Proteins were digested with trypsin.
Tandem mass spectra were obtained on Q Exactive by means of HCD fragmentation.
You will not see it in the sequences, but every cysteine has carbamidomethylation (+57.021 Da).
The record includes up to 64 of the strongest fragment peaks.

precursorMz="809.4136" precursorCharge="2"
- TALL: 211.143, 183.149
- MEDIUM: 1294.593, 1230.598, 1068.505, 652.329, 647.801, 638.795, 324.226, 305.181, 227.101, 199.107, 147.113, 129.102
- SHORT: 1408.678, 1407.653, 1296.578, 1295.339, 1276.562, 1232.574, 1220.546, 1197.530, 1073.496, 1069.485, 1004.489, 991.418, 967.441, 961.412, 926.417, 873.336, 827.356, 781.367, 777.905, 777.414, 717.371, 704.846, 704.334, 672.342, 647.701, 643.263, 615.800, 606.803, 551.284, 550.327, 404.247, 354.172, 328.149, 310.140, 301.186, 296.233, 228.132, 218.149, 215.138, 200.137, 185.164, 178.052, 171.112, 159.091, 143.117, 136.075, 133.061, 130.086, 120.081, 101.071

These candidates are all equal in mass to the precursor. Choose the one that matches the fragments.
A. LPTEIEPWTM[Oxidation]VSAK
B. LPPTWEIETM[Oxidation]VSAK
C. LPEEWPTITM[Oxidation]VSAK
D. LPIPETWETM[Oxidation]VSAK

Answer: D
Matched b and y ions by option: 8 for A, 9 for B, 8 for C and 16 for D.

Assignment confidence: secure, 99%
Fragment assignments:
| m/z | ion |
|---|---|
| 129.10 | y1-H2O+ |
| 130.09 | y1-NH3+ |
| 147.11 | y1+ |
| 159.09 | imm W |
| 183.15 | a2+ |
| 199.11 | internal PE-CO |
| 200.14 | y2-H2O+ |
| 211.14 | b2+ |
| 218.15 | y2+ |
| 227.10 | internal PE |
| 296.23 | a3+ |
| 305.18 | y3+ |
| 310.14 | internal PET-H2O |
| 324.23 | b3+ |
| 328.15 | internal PET |
| 404.25 | y4+ |
| 550.33 | b5+ |
| 551.28 | y5+ |
| 615.80 | y11-CH4SO++ |
| 638.80 | y11-H2O++ |
| 647.80 | y11++ |
| 652.33 | y6+ |
| 672.34 | y12-CH4SO++ |
| 704.33 | y12++ |
| 717.37 | y7-CH4SO+ |
| 777.41 | p-CH4SO++ |
| 781.37 | y7+ |
| 967.44 | y8+ |
| 1068.51 | y9+ |
| 1197.53 | y10+ |
| 1230.60 | y11-CH4SO+ |
| 1294.59 | y11+ |